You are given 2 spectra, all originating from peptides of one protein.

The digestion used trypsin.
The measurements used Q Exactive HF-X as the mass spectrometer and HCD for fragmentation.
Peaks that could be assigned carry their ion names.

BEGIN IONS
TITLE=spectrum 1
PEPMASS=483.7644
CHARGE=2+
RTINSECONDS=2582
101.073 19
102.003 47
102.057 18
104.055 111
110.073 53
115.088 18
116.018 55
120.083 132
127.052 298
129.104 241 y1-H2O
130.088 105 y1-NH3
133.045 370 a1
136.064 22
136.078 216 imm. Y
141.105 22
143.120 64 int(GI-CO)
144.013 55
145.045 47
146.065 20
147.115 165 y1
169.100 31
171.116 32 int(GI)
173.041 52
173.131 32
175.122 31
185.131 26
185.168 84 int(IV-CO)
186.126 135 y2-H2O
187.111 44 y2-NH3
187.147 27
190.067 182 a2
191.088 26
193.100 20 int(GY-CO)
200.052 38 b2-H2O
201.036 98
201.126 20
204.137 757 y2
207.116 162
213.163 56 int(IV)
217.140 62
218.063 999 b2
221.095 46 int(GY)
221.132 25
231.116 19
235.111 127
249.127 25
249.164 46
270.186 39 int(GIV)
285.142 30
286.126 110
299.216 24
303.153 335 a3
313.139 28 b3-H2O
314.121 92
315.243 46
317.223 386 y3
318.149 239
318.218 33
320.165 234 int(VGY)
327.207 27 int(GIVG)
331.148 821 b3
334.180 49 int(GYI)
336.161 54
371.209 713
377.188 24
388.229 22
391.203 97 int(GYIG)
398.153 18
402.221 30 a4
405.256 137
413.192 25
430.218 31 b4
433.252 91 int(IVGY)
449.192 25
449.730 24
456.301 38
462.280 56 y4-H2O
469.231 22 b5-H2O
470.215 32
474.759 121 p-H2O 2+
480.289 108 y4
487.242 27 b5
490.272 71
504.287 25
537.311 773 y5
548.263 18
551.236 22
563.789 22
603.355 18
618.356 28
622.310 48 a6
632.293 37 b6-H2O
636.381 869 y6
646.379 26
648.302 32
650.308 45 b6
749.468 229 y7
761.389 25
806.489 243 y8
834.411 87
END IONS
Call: C(+57.02)GIVGYIGK, high

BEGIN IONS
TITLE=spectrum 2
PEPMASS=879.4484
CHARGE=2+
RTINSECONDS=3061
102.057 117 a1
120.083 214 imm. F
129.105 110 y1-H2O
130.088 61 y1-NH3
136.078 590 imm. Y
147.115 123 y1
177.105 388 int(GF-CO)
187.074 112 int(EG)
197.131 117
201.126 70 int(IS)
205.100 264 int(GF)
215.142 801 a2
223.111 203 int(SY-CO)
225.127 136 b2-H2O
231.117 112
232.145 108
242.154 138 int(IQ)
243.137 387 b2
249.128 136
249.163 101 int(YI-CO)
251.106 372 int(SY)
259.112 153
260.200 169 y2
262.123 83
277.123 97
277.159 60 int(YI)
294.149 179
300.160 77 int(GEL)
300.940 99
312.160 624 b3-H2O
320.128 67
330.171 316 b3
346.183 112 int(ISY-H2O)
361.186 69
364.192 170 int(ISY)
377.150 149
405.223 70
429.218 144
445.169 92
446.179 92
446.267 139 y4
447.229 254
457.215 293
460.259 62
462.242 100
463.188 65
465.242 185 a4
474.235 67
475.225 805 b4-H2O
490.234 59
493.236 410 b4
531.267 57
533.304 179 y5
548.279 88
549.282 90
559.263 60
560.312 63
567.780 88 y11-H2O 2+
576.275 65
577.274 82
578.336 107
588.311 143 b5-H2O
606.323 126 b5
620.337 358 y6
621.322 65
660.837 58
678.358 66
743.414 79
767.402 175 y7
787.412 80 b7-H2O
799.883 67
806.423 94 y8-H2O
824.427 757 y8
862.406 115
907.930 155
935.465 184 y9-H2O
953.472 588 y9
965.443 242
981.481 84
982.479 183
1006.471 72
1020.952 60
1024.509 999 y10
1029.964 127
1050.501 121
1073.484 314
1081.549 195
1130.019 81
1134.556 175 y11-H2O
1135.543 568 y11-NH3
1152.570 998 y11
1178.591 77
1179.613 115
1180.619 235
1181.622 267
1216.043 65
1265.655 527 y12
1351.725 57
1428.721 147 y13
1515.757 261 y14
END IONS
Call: EISYIQAEGFSSGELK, high
Apparently also in the isolation window: EFEGIVVTNDYNLNK (2+, m/z 877.95): b2 = 277.123, b4 = 463.188, b5 = 576.275, y8 = 981.481, y10 = 1179.613

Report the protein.
Glutamine--fructose-6-phosphate aminotransferase [isomerizing] (glmS, A0A2X0QFP9, Brochothrix thermosphacta).

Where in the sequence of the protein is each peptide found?
CGIVGYIGK (2-10), EISYIQAEGFSSGELK (486-501).

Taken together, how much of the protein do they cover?
They cover 25 of 602 residues (4%).